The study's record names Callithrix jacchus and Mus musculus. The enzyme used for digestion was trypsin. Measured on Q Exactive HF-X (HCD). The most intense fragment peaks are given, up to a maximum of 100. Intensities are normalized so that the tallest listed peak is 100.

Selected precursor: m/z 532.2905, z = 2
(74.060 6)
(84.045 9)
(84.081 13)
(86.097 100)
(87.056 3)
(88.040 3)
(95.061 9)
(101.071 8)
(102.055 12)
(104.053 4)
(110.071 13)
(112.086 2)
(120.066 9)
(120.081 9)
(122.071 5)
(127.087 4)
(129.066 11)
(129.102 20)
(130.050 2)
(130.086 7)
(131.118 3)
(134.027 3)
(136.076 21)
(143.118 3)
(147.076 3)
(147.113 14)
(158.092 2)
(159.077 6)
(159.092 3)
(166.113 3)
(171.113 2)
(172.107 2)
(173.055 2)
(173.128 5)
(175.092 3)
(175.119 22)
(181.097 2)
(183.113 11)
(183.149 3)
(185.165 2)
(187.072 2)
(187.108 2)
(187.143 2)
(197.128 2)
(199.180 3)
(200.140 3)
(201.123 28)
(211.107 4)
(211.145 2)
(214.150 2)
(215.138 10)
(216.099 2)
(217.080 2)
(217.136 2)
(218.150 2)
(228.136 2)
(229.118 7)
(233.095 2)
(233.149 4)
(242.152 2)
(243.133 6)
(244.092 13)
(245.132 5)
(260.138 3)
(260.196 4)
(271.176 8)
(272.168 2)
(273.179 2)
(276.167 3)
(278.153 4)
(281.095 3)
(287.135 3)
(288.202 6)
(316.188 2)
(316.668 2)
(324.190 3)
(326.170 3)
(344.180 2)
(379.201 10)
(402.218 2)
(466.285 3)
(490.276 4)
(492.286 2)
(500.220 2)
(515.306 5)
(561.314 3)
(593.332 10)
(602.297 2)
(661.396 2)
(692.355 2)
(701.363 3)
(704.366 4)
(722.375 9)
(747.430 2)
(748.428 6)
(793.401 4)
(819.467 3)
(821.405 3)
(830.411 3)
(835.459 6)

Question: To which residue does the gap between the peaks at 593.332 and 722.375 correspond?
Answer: The separation is 129.043, consistent with glutamate (E) at residue mass 129.043.

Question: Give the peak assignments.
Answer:
- 147.113: y1 +K
- 278.153: y2 +M
- 379.201: y3 +T
- 492.286: y4 +I
- 593.332: y5 +T
- 722.375: y6 +E
- 835.459: y7 +L
- 229.118: b2 +EV
- 129.102: y1-H2O
- 130.086: y1-NH3
- 704.366: y6-H2O
- 211.107: b2-H2O
- 324.190: b3-H2O
- 102.055: a1
- 201.123: a2
- 316.188: internal TIT
- 326.170: internal LET-H2O
- 344.180: internal LET
- 74.060: T immonium
- 84.045: E-H2O immonium
- 84.081: K-NH3 immonium
- 86.097: L/I immonium
- 104.053: M immonium

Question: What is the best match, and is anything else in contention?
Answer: EVLETITMK, 99%

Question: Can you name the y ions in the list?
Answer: y1, y2, y3, y4, y5, y6 and y7.

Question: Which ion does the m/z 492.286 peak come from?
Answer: m/z 492.286 is identified as y4, representing the last 4 residues (ITMK), charge 1+.